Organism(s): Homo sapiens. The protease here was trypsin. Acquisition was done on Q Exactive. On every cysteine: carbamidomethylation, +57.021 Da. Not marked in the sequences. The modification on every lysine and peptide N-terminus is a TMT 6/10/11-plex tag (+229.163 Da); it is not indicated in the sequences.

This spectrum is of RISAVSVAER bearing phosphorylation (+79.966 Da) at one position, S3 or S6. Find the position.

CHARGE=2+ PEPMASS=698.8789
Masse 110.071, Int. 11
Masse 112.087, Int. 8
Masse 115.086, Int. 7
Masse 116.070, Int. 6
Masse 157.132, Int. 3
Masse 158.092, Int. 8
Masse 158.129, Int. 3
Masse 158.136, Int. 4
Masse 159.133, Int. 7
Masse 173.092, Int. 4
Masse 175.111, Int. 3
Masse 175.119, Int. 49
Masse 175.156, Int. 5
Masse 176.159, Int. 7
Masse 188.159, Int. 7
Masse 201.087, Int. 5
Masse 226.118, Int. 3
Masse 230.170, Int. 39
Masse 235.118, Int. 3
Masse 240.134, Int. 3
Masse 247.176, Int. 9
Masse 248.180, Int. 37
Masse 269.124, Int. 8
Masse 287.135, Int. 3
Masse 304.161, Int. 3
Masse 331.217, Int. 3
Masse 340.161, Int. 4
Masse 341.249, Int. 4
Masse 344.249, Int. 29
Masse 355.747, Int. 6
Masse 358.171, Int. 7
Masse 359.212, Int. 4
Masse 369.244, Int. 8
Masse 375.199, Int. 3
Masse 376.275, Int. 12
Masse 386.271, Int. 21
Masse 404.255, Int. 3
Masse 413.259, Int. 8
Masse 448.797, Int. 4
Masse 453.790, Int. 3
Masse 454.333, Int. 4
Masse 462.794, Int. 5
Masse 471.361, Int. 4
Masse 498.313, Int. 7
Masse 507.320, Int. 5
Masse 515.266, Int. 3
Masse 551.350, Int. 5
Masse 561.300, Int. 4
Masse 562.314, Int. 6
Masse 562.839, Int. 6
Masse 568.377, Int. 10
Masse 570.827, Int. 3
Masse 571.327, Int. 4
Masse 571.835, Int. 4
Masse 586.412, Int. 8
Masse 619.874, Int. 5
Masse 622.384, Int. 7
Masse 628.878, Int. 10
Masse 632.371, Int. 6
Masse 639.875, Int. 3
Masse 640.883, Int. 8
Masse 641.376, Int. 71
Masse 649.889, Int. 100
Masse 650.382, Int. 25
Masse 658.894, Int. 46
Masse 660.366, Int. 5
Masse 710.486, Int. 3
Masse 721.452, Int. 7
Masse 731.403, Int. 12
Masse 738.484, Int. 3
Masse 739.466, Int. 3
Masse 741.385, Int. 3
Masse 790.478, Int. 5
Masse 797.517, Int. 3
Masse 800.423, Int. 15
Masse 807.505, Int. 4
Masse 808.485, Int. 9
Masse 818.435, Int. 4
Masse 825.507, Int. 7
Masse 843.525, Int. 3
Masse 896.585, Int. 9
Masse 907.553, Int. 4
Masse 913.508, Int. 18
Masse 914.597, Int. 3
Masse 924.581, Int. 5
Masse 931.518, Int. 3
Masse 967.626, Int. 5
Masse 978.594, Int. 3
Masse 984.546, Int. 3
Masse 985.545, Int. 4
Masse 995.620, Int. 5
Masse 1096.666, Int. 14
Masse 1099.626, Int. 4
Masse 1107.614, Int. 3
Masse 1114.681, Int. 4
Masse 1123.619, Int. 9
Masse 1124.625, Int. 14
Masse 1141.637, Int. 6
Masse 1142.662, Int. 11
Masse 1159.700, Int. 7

y5 at 561.300, y6 at 660.366 and y7 at 731.403: consistent with S3, not with S6. S3 is the modified position, so the peptide reads RIS(ph)AVSVAER.

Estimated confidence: 99%
Fragment assignments:
m/z 112.087: Imm-R-NH3
m/z 158.092: y1-NH3
m/z 175.119: y1
m/z 230.170: whole tag
m/z 287.135: y2-NH3
m/z 304.161: y2
m/z 358.171: y3-NH3
m/z 375.199: y3
m/z 386.271: b1
m/z 413.259: b6-H3PO4++
m/z 462.794: b7-H3PO4++
m/z 471.361: a2
m/z 498.313: b8-H3PO4++
m/z 561.300: y5
m/z 562.839: b9-H3PO4++
m/z 568.377: b3-H3PO4
m/z 649.889: prec-H3PO4++
m/z 660.366: y6
m/z 731.403: y7
m/z 738.484: b5-H3PO4
m/z 800.423: y8-H3PO4
m/z 825.507: b6-H3PO4
m/z 913.508: y9-H3PO4
m/z 924.581: b7-H3PO4
m/z 995.620: b8-H3PO4